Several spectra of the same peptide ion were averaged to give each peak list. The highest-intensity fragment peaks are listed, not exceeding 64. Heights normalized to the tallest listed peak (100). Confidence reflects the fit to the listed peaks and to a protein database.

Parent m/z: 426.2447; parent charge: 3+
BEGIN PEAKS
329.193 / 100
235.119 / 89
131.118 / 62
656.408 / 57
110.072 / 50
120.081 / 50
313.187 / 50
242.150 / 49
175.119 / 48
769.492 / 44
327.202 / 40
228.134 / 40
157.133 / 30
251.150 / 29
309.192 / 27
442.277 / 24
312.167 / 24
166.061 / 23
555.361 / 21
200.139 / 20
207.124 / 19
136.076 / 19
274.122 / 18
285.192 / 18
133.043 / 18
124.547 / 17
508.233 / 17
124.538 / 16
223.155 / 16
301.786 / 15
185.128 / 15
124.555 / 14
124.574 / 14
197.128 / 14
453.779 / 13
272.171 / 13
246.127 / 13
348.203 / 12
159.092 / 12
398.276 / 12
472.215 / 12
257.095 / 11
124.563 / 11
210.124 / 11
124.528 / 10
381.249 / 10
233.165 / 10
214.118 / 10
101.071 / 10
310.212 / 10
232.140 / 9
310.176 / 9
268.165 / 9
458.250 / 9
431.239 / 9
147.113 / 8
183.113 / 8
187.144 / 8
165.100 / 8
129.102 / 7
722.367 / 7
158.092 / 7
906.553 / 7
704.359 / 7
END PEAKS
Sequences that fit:
1) LC(cam)PHLTLLPGR - secure, 99%
Molecular formula: C57H97N17O14S | Bonds covered: 9 of 10 | Organism: Escherichia coli
Explained peaks:
BEGIN PEAKS
329.193 / 100 [y3]
235.119 / 89 [unknown]
131.118 / 62 [unknown]
656.408 / 57 [y6]
110.072 / 50 [H immonium]
120.081 / 50 [unknown]
313.187 / 50 [unknown]
242.150 / 49 [unknown]
175.119 / 48 [y1]
769.492 / 44 [y7]
327.202 / 40 [unknown]
228.134 / 40 [unknown]
157.133 / 30 [unknown]
251.150 / 29 [unknown]
309.192 / 27 [unknown]
442.277 / 24 [y4]
312.167 / 24 [y3-NH3]
166.061 / 23 [unknown]
555.361 / 21 [y5]
200.139 / 20 [unknown]
207.124 / 19 [unknown]
136.076 / 19 [unknown]
274.122 / 18 [b2]
285.192 / 18 [unknown]
133.043 / 18 [C(cam) immonium]
124.547 / 17 [unknown]
508.233 / 17 [b4]
124.538 / 16 [unknown]
223.155 / 16 [unknown]
301.786 / 15 [unknown]
185.128 / 15 [unknown]
124.555 / 14 [unknown]
124.574 / 14 [unknown]
197.128 / 14 [unknown]
453.779 / 13 [y8++]
272.171 / 13 [unknown]
246.127 / 13 [a2]
348.203 / 12 [internal PHL]
159.092 / 12 [unknown]
398.276 / 12 [unknown]
472.215 / 12 [unknown]
257.095 / 11 [unknown]
124.563 / 11 [unknown]
210.124 / 11 [unknown]
124.528 / 10 [unknown]
381.249 / 10 [internal LLPG]
233.165 / 10 [unknown]
214.118 / 10 [unknown]
101.071 / 10 [unknown]
310.212 / 10 [unknown]
232.140 / 9 [y2]
310.176 / 9 [unknown]
268.165 / 9 [internal LPG]
458.250 / 9 [unknown]
431.239 / 9 [unknown]
147.113 / 8 [unknown]
183.113 / 8 [unknown]
187.144 / 8 [unknown]
165.100 / 8 [y3++]
129.102 / 7 [unknown]
722.367 / 7 [b6]
158.092 / 7 [y1-NH3]
906.553 / 7 [y8]
704.359 / 7 [b6-H2O]
END PEAKS

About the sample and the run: The sample is from Escherichia coli. The fragments were produced by HCD.